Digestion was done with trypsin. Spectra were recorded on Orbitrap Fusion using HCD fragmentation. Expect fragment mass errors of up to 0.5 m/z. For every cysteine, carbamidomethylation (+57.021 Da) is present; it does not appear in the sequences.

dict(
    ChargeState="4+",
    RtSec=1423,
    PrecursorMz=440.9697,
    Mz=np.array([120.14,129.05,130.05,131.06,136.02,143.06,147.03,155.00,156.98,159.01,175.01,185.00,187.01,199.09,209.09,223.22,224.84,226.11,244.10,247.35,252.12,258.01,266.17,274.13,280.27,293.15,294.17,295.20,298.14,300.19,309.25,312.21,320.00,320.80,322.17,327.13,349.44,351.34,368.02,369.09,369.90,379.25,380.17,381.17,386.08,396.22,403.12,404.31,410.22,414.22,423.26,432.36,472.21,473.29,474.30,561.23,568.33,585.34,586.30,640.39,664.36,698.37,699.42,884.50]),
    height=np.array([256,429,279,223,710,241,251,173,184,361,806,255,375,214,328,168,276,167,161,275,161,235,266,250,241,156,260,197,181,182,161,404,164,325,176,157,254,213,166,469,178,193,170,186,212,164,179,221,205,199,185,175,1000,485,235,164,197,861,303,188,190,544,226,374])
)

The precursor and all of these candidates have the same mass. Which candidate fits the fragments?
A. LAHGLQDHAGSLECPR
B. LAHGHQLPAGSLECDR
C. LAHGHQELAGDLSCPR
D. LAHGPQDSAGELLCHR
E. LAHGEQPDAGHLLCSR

LAHGPQDSAGELLCHR, choice D.

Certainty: very high, 99%
What each peak is: 472.21 y3; 585.34 y4; 175.01 y1; 698.37 y5; 312.21 y2; 884.50 y7; 586.30 y4 iso1; 294.17 a3 or y2-18; 699.42 y5 iso1; 414.22 y6(2+); 379.25 b4; 322.17 b3